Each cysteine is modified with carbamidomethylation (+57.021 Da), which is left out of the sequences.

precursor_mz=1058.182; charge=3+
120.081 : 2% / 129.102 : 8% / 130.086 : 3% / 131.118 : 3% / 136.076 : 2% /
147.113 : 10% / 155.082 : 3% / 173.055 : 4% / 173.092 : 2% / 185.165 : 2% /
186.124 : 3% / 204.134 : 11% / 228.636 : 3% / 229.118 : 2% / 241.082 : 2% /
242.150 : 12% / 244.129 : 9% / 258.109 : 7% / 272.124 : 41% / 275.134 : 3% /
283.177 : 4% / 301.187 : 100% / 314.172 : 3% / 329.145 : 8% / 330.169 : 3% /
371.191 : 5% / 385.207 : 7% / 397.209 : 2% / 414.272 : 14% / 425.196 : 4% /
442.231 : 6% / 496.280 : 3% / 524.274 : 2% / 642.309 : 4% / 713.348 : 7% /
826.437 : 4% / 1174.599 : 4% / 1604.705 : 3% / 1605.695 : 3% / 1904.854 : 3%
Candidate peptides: {"DGVIQEALVETIGCSGMTHSAAMASEILPGK": "90%"}
Monoisotopic mass: 3171.5250 Da
Precursor neutral mass: 3171.524 Da
Order not fixed by the main ion series: D1-G2, Q5-E6, V9-I12, G13-H19, S20-I27
Peak annotations:
- y1, 147.113
- y2, 204.134
- y3, 301.187
- y4, 414.272
- y12, 1174.599
- y19, 1904.854
- b2, 173.055
- b3, 272.124
- b4, 385.207
- b6, 642.309
- b7, 713.348
- b8, 826.437
- y1-18, 129.102
- y1-17, 130.086
- y2-18, 186.124
- y3-18, 283.177
- a3, 244.129
- int PG, 155.082
- int VE, 229.118
- int IQ, 242.150
- int QE, 258.109
- int EAL, 314.172
- int QEA, 329.145
- int VET, 330.169
- int IQE, 371.191
- int IQEA, 442.231

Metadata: enzyme=trypsin. Acquisition details: instrument Q Exactive HF, fragmentation HCD.